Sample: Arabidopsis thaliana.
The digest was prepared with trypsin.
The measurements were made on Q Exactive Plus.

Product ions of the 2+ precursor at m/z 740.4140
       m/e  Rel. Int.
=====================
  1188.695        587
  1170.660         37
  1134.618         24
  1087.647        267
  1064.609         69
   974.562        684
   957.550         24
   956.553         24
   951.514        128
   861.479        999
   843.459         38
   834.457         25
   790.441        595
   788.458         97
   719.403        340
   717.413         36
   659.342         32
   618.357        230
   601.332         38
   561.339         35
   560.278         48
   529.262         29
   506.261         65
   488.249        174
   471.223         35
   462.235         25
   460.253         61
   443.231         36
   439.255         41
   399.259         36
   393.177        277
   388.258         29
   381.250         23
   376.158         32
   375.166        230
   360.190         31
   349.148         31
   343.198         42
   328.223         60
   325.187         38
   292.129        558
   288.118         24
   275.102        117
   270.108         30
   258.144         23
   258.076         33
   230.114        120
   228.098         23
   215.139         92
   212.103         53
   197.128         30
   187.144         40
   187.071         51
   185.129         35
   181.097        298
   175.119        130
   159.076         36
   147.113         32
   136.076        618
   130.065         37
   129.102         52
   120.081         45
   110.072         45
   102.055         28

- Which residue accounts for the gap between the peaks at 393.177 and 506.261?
  Here the gap is 113.084, a match for leucine or isoleucine (L/I) with its residue mass of 113.084.

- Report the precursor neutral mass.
  1478.813 Da, from (m/z − 1.00728) × 2.

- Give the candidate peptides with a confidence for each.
  1) YQTLLAATGSSVIR | 99%

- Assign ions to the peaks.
  175.119 -> y1 | 561.339 -> y5 | 618.357 -> y6 | 719.403 -> y7 | 790.441 -> y8 | 861.479 -> y9 | 974.562 -> y10 | 1087.647 -> y11 | 1188.695 -> y12 | 292.129 -> b2 | 393.177 -> b3 | 506.261 -> b4 | 956.553 -> y10-H2O | 275.102 -> b2-NH3 | 375.166 -> b3-H2O | 488.249 -> b4-H2O | 601.332 -> b5-H2O | 159.076 -> int TG | 185.129 -> int LA | 187.144 -> int TL-CO | 197.128 -> int TL-H2O | 212.103 -> int QT-H2O | 215.139 -> int TL | 230.114 -> int QT | 325.187 -> int QTL-H2O | 328.223 -> int TLL | 343.198 -> int QTL | 399.259 -> int TLLA | 136.076 -> imm. Y | 957.550 -> y10-H2O isotope
Probably co-isolated: GETQLYATIDLQK (2+, m/z 740.39): 147.113 -> y1 | 187.071 -> b2 | 288.118 -> b3 | 388.258 -> y3 | 529.262 -> b5 | 717.413 -> y6 | 951.514 -> y8